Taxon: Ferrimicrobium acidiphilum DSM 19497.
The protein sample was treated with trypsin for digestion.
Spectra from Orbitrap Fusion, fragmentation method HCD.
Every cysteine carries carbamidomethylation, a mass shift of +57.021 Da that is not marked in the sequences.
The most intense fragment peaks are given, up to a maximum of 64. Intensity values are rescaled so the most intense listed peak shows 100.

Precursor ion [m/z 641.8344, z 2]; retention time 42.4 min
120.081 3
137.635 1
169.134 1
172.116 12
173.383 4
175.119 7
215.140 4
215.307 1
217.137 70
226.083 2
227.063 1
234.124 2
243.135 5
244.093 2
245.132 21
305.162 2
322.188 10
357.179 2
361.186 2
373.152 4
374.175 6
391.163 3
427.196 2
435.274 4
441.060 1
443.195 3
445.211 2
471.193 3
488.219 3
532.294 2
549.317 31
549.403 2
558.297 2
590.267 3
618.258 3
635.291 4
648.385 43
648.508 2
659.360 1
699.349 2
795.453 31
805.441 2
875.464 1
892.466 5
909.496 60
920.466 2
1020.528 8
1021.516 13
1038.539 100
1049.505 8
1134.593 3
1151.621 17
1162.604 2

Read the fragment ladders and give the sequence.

From precursor m/z 641.8344 and charge 2+, the neutral mass comes to 1281.654 Da.

y series read C-terminus first; origin at water plus a proton (19.018):
y1 175.119: +156.101 = R
y2 322.188: +147.069 = F
y3 435.274: +113.086 = L/I
y4 549.317: +114.043 = N
y5 648.385: +99.068 = V
y6 795.453: +147.068 = F
y7 909.496: +114.043 = N
y8 1038.539: +129.043 = possibly E
y9 1151.621: +113.082 = L/I
From the end of the y ladder to the whole peptide (MH+): 131.04 = M

b ions in order from the N-terminus, measured from a proton (1.007):
b2 245.132: +244.125 = a gap (could be F + P, or L/I + M, in either order)
b3 374.175: +129.043 = possibly E
b4 488.219: +114.044 = N
b5 635.291: +147.072 = F

From these steps alone: ML{129.043}NFVNLFR. Mass does not tell L from I, so L stands for either.

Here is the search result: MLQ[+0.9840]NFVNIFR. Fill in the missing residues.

Gap 129.043 -> Q[+0.9840] (129.043)
The whole peptide comes to 1281.654 Da, against 1281.654 measured.

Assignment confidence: 99%
Fragment matches: imm F 120.08, y1 175.12, internal LQ[+0.9840]-CO 215.14, a2 217.14, internal LQ[+0.9840] 243.14, internal Q[+0.9840]N 244.09, b2 245.13, y2-NH3 305.16, y2 322.19, internal LQ[+0.9840]N 357.18, internal NFV 361.19, b3 374.18, internal Q[+0.9840]NF 391.16, y3 435.27, b4-NH3 471.19, b4 488.22, y4-NH3 532.29, y4 549.32, b5-NH3 618.26, b5 635.29, y5 648.39, y6 795.45, y7-NH3 892.47, y7 909.50, y8-NH3 1021.52, y8 1038.54, y9-NH3 1134.59, y9 1151.62